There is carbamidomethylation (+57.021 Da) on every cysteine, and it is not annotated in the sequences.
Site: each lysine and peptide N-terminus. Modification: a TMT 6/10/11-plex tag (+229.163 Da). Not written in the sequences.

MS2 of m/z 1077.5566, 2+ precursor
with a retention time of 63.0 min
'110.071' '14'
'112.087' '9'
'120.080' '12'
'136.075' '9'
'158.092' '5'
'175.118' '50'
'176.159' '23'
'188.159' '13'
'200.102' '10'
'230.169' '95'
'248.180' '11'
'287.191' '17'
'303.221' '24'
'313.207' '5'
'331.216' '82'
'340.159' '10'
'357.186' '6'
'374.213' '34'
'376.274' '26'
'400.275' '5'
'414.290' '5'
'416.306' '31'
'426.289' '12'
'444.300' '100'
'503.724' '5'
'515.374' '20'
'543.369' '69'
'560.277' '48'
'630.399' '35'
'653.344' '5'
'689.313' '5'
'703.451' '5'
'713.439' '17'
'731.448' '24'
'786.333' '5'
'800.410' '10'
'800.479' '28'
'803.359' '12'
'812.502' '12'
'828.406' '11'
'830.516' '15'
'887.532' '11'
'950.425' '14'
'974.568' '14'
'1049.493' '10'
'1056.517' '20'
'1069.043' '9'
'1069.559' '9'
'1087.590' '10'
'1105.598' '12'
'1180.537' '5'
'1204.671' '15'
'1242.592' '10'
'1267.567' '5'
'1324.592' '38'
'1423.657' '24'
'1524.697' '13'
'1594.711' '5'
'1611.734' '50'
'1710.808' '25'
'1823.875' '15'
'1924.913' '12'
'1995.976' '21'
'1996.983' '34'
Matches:
- TLVSTVGSMVFNEGEAQR, confident
Modifications: only the fixed ones
Chemical formula: C89[13C]4H153N24[15N]O31S
Calculated mass: 2153.0990 Da
Intensity explained: 77%
Order taken from the database: G14-E15, A16-Q17
Peak identities:
112.087  imm(R-NH3)
120.080  imm(F)
158.092  y1-NH3
175.118  y1
200.102  internal AQ
230.169  whole tag
303.221  a1
331.216  b1
357.186  y3-NH3
374.213  y3
416.306  a2
426.289  b2-H2O
444.300  b2
515.374  a3
543.369  b3
560.277  y5
630.399  b4
689.313  y6
703.451  a5
713.439  b5-H2O
731.448  b5
786.333  y7-NH3
803.359  y7
812.502  b6-H2O
830.516  b6
887.532  b7
950.425  y8
974.568  b8
1049.493  y9
1069.043  p-NH3^2+
1087.590  b9-H2O
1105.598  b9
1180.537  y10
1204.671  b10
1267.567  y11
1324.592  y12
1423.657  y13
1524.697  y14
1594.711  y15-NH3
1611.734  y15
1710.808  y16
1823.875  y17
Apparently also in the isolation window: NSSYFVEWIPNNVK, 2+, precursor 1078.09. Ions: y1 376.274, y5 800.479, b5 828.406, b7 1056.517, b8 1242.592

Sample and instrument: Organism: Homo sapiens. Cells lysed in RapiGest/HEPES, reduced (DTT), alkylated (iodoacetamide), two-step trypsin digestion, iST desalting, TMT-10plex labelling, high-pH reversed-phase fractionation; nanoLC C18 on Q Exactive Plus, DDA top-10. The sample: strain: A549; material: cells; time: 3 days after transfection; medium: DMEM with 10% fetal calf serum; mixed conditions: siControl and siKMT9alpha knock-down, 4 replicates each. The peptides result from digestion with trypsin. Peptides were fragmented with HCD.